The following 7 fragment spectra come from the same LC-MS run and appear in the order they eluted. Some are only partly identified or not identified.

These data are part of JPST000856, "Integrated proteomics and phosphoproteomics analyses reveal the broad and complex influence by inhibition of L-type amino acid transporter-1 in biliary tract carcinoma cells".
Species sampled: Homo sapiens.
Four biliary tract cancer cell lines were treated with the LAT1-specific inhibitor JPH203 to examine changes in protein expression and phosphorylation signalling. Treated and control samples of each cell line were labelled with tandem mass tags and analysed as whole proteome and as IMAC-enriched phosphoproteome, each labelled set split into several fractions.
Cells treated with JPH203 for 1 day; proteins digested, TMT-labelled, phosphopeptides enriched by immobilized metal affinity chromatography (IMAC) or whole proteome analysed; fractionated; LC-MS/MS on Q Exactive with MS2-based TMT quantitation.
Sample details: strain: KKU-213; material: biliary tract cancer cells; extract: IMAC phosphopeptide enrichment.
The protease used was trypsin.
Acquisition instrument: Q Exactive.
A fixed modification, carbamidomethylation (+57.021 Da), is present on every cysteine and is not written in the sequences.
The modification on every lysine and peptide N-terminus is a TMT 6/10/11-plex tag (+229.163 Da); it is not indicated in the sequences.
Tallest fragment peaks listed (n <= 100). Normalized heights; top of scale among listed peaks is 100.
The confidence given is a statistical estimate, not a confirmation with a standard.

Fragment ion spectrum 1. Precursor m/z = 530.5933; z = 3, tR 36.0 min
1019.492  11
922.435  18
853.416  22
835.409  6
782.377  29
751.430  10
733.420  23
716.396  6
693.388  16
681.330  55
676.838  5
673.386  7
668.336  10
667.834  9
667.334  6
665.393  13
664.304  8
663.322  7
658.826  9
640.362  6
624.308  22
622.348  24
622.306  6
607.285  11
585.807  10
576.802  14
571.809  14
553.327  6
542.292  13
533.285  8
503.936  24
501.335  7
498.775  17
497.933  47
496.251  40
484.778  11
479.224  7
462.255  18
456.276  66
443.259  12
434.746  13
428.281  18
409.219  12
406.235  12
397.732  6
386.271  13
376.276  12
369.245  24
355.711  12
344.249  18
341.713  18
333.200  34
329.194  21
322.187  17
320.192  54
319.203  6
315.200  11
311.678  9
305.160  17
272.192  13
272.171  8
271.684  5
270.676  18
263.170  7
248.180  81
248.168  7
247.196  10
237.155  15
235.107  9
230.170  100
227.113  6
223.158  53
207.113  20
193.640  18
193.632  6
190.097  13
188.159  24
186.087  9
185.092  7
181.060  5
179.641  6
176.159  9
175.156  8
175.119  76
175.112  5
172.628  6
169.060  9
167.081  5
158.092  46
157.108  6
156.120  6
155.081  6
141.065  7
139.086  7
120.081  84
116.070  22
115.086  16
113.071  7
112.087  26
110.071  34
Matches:
1. RSPS[Phospho]ATGQSSFR [firm]
Fragment assignments:
intact tag	230.170
imm(F)	120.081
y1	175.119
b2-NH3	456.276
y6	681.330
b4-H3PO4 2+	320.192
parent-H3PO4 3+	497.933
y1-NH3	158.092
y4	496.251
y7	782.377
imm(R-NH3)	112.087
y8	853.416
y5	624.308
internal SF-CO	207.113
y9-H3PO4	922.435
b1 2+	193.640
y2-NH3	305.160
y2	322.187
b8-H3PO4 2+	498.775
b2 2+	237.155
b1	386.271
b9-H3PO4 2+	542.292
b7-H3PO4 2+	434.746
b6-H3PO4 2+	406.235
b5-H3PO4 2+	355.711
y3	409.219
y5-NH3	607.285
y10-H3PO4	1019.492
b10-H3PO4 2+	585.807
internal SF	235.107
internal GQ	186.087
y6-NH3	664.304
y4-NH3	479.224
internal SP	185.092
y6-H2O	663.322
y8-H2O	835.409
y1-H2O	157.108
b3-NH3	553.327
internal SP-H2O	167.081

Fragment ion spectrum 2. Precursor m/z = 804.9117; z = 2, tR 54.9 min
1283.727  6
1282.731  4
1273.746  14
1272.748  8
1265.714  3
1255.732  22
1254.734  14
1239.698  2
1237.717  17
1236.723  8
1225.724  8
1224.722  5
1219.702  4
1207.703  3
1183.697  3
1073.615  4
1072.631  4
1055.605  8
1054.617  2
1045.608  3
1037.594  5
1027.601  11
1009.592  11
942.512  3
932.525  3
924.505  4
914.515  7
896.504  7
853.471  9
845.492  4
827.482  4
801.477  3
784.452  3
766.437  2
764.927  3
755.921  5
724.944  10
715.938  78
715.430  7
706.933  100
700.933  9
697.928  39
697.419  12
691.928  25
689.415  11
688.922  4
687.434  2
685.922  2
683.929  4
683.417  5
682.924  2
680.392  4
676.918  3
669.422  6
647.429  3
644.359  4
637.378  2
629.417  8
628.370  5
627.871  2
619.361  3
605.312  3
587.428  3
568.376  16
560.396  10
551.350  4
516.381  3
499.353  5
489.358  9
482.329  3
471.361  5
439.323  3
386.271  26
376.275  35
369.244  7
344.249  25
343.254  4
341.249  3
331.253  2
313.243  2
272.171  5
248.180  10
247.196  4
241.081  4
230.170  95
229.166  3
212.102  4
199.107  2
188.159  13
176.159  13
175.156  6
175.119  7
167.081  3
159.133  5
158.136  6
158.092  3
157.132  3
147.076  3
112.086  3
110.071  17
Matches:
1. RLS[Phospho]ESS[Phospho]ALK [tentative]
2. RLSES[Phospho]S[Phospho]ALK [speculative]
3. RLS[Phospho]ES[Phospho]SALK [speculative]
Fragment assignments, assuming the first:
intact tag	230.170
y1	376.275
b1	386.271
b3-H3PO4	568.376
b4-H3PO4	697.419
y3	560.396
y2	489.358
y4-H3PO4	629.417
b2	499.353
parent-H3PO4 2+	755.921
a2	471.361
y6-H3PO4	845.492
b5-H3PO4	784.452
b2-NH3	482.329
imm(R-NH3)	112.086

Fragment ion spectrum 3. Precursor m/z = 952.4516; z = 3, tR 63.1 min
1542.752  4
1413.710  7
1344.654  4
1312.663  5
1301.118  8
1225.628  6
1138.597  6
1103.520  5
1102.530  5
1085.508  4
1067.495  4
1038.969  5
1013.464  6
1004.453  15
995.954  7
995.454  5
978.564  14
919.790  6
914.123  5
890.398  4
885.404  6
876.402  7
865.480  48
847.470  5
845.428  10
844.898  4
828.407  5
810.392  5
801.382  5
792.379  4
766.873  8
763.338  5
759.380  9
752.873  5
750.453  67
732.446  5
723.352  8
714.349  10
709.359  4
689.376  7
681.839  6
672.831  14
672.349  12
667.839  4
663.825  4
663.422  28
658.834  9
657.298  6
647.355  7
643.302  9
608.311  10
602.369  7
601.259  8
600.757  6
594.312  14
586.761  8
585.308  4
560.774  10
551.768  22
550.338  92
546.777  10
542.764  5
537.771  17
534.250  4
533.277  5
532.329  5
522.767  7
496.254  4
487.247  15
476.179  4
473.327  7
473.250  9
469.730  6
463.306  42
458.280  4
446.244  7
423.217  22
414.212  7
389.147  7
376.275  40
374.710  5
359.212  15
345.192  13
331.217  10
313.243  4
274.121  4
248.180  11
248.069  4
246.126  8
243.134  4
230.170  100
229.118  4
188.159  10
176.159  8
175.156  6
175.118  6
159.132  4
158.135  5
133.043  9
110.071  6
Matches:
1. ESSRSS[Phospho]QEIETSSCLDSLSSK [good]
2. ESSRS[Phospho]SQEIETSSCLDSLSSK [speculative]
Fragment assignments, assuming the first:
intact tag	230.170
y3	550.338
y5	750.453
y6	865.480
y2	463.306
y1	376.275
y4	663.422
b8-H3PO4 2+	551.768
b6-H3PO4 2+	423.217
b1	359.212
b7-H3PO4 2+	487.247
b16-H3PO4 2+	1004.453
y7	978.564
b10-H3PO4 2+	672.831
b4 2+	345.192
b4-NH3	672.349
b6-H3PO4	845.428
a1	331.217
b9-H3PO4 2+	608.311
b5-NH3	759.380
imm(C(cam))	133.043
b8 2+ iso1	601.259
b12-H3PO4 2+	766.873
internal CL-CO	246.126
b11-H3PO4 2+	723.352
y11	1413.710
internal CLD	389.147
b2	446.244
b4	689.376
b8 2+	600.757
y8	1138.597
y9	1225.628
b9 2+	657.298
parent-H3PO4 3+	919.790
y10	1312.663
y3-H2O	532.329
b13-H3PO4 2+	810.392
b8-H3PO4	1102.530
b11-H2O 2+	763.338
y6-H2O	847.470
b3	533.277
y5-H2O	732.446
internal SC	248.069
b14-H3PO4 2+	890.398
internal LD	229.118
internal CL	274.121
internal EI	243.134
y12	1542.752
b10-H3PO4	1344.654
internal SCLD	476.179

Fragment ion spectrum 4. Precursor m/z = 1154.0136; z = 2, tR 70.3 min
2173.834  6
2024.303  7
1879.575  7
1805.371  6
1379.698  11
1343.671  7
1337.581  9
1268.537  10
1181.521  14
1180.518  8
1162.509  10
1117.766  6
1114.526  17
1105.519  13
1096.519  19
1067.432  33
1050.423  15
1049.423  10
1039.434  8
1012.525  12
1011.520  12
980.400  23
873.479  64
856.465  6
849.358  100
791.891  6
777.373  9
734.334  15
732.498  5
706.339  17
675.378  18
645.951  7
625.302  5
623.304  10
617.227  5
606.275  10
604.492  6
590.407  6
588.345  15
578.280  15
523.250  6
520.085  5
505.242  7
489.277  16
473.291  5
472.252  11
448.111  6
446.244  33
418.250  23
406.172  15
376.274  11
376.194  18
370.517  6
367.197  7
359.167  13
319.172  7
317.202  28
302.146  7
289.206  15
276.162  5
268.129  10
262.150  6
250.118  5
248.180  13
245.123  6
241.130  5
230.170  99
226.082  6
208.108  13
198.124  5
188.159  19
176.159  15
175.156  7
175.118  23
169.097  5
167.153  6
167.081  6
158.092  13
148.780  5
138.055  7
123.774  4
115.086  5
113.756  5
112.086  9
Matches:
1. SECQDMSLSS[Phospho]PTSVLGGSR [good]
2. SECQDMSLS[Phospho]SPTSVLGGSR [speculative]
Fragment assignments, assuming the first:
b5	849.358
intact tag	230.170
y9	873.479
b2	446.244
b7	1067.432
b1	317.202
a2	418.250
b6	980.400
y1	175.118
y4	376.194
y7	675.378
a4	706.339
y5	489.277
b4	734.334
a1	289.206
a3	578.280
y6	588.345
y1-NH3	158.092
y4-NH3	359.167
y5-NH3	472.252
b3	606.275
b7-H2O	1049.423
b8-H2O	1162.509
imm(R-NH3)	112.086
b8	1180.518
a7	1039.434
y3-NH3	302.146
y3	319.172
y2-NH3	245.123
y2	262.150

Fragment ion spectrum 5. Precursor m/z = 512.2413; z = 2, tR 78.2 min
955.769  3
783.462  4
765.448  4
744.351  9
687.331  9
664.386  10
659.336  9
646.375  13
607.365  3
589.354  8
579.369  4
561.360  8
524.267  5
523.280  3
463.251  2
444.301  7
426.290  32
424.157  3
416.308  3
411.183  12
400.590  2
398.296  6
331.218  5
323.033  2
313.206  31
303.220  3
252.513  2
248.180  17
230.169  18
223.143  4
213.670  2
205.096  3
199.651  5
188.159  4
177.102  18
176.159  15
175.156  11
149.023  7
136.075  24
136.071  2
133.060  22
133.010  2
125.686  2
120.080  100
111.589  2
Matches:
1. T[Phospho]LYGFGG [firm]
Fragment assignments:
imm(F)	120.080
b2-H3PO4	426.290
imm(Y)	136.075
y2	133.060
intact tag	230.169
internal GF-CO	177.102
b4-H3PO4	646.375
b1	411.183
a3	659.336
b3	687.331
b4	744.351
b3-H3PO4	589.354
b2	524.267
internal GF	205.096
parent-H3PO4 2+	463.251

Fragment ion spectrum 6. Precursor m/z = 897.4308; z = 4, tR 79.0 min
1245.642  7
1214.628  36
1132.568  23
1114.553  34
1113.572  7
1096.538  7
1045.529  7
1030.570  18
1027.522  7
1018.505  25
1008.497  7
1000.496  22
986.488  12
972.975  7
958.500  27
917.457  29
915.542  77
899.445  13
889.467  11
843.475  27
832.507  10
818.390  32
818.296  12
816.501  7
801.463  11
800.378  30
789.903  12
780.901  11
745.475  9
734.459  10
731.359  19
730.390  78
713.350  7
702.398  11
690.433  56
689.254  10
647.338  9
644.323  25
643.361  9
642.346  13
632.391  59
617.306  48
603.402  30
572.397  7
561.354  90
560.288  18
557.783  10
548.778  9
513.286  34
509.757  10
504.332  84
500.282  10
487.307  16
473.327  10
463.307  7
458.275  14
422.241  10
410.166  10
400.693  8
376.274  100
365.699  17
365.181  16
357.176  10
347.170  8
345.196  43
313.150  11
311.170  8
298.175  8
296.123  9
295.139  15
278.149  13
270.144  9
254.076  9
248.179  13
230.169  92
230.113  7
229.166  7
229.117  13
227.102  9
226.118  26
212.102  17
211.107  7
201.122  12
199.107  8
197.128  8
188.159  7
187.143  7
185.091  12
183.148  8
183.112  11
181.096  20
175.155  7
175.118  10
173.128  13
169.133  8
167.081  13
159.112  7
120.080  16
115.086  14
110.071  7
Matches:
1. DPAMSSVTLT[Phospho]PPTS[Phospho]PEEVQTVDPQSVQK [fair]
2. DPAMSSVTLT[Phospho]PPT[Phospho]SPEEVQTVDPQSVQK [speculative]
3. DPAMSSVTLT[Phospho]PPTSPEEVQT[Phospho]VDPQSVQK [speculative]
4. DPAMSSVTLTPPT[Phospho]S[Phospho]PEEVQTVDPQSVQK [speculative]
Fragment assignments, assuming the first:
y1	376.274
intact tag	230.169
y2	504.332
y6	915.542
y4	690.433
b1	345.196
b10-H3PO4	1214.628
b3	513.286
b6	818.390
y3	603.402
b6-H2O	800.378
b7	917.457
b8	1018.505
b4	644.323
b8-H2O	1000.496
b5	731.359
y7	1030.570
y2-NH3	487.307
internal PQS-H2O	295.139
y6 2+	458.275
b7-H2O	899.445
internal PQS	313.150
a7	889.467
y5-NH3	801.463
internal PPTS[Phospho]PE	689.254
internal EVQ	357.176
b9-H2O	1113.572
b5-H2O	713.350

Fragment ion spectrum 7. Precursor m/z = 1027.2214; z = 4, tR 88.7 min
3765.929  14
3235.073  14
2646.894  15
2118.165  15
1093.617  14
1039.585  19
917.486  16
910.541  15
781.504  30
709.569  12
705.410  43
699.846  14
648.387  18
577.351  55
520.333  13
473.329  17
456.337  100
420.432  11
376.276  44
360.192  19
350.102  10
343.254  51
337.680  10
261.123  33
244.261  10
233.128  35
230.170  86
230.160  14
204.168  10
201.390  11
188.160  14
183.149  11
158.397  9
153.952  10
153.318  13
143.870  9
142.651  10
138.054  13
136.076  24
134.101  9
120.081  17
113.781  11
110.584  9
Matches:
1. LIPLDEECSM[Oxidation]DETPYVETLEPGGSGGS[Phospho]PDGAGGSK [fair]
2. LIPLDEECSM[Oxidation]DETPYVETLEPGGS[Phospho]GGSPDGAGGSK [speculative]
3. LIPLDEECSM[Oxidation]DET[Phospho]PYVETLEPGGSGGSPDGAGGSK [speculative]
Fragment assignments, assuming the first:
b2	456.337
intact tag	230.170
y4	577.351
b1	343.254
y1	376.276
y6	705.410
internal PY-CO	233.128
internal PY	261.123
b5	781.504
imm(Y)	136.076
b7	1039.585
internal PYV	360.192
y5	648.387
y8	917.486
b6	910.541
y15-H3PO4 2+	699.846
y3	520.333
internal SM[Oxidation]D	350.102